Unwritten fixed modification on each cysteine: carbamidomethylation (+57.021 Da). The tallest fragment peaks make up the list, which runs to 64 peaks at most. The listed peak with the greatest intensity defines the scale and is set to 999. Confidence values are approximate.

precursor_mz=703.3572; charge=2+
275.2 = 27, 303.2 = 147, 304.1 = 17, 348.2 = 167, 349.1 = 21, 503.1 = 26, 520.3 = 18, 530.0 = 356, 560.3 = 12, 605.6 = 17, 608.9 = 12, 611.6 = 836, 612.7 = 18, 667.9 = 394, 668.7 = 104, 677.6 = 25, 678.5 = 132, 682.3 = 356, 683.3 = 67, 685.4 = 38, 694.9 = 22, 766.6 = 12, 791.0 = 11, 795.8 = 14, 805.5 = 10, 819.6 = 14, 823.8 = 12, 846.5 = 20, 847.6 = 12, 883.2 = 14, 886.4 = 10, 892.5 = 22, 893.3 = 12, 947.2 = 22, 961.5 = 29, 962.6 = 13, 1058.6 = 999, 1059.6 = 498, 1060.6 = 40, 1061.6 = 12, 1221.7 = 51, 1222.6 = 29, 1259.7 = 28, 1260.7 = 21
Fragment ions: 961.5 is y7; 1058.6 is y8 +P; 530.0 is y8^2; 1221.7 is y9 +Y; 611.6 is y9^2; 667.9 is y10^2 +L; 348.2 is b3 +ALY; 886.4 is b7; 1259.7 is b10 +M[+15.9949]II; 962.6 is y7 M+1; 1059.6 is y8 M+1; 1222.6 is y9 M+1; 1260.7 is b10 M+1
Top candidate: ALYPDYYM[+15.9949]IIK
ID confidence: 99%
Alternatives: n/a
PTMs: oxidation on M8 | Calculated monoisotopic mass: 1404.6999 Da | Mass error: -0.1 ppm | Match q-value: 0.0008 | Protein: Transcription regulatory protein SNF2 (SNF2, P22082) | Taxon: Saccharomyces cerevisiae | Observed mass: 1404.700 Da

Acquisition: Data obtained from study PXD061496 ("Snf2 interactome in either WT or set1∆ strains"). The sample was obtained from Saccharomyces cerevisiae. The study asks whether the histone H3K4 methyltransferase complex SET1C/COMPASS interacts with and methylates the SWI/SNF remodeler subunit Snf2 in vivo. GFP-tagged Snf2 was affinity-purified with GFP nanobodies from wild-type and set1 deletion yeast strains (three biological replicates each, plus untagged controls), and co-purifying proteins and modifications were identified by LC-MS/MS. Sample details: material: Snf2-GFP affinity purification; extract: GFP nanobody pull-down, in-gel trypsin digest. Digestion of the proteins employed trypsin. Data were collected on Orbitrap Fusion. Low-resolution MS/MS; allow 0.5 m/z on fragment masses.